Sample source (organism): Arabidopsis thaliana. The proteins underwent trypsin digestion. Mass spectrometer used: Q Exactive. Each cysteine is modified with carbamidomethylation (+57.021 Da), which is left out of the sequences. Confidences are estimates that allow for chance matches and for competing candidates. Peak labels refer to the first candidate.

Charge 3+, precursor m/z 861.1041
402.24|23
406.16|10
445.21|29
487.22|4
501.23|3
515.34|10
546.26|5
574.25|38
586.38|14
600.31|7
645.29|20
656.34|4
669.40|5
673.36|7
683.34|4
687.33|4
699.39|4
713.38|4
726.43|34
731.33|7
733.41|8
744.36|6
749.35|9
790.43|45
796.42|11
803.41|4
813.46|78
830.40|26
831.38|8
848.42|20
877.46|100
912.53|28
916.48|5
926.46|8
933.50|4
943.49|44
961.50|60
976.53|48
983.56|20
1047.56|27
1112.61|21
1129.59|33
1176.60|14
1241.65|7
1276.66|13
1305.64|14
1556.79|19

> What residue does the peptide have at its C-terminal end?
Arginine, written R.

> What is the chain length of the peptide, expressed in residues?
Peptide length = 25 residues.

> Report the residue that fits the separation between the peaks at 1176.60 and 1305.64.
The separation is 129.04, consistent with glutamate (E) at residue mass 129.04.

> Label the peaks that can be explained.
y5+	515.34
y6+ +A	586.38
y7+ +M(ox)	733.41
y8+ +G	790.43
y9+ +S	877.46
y10+ +V	976.53
y11+ +A	1047.56
y12+ +E	1176.60
y13+ +E	1305.64
b7+	749.35
b8+ +V	848.42
b9+ +I	961.50
b11+ +PA	1129.59
b12+ +F	1276.66
y7-CH4SO+	669.40
y9-CH4SO+	813.46
y10-CH4SO+	912.53
y11-CH4SO+	983.56
y12-CH4SO+	1112.61
y13-CH4SO+	1241.65
b7-H2O+	731.33
b8-H2O+	830.40
b8-NH3+	831.38
b9-H2O+	943.49
internal FEE	406.16
internal PAFEE	574.25
internal PAFEEA	645.29

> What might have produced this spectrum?
1. FTLGSNEVIPAFEEAVSGM(ox)ALGGIR (99%)

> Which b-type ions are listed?
b7, b8, b9, b11 and b12.

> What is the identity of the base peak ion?
Peak at m/z 877.46, assigned y9+: the last 9 residues (SGMALGGIR), charge 1+.

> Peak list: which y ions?
y5, y6, y7, y8, y9, y10, y11, y12 and y13.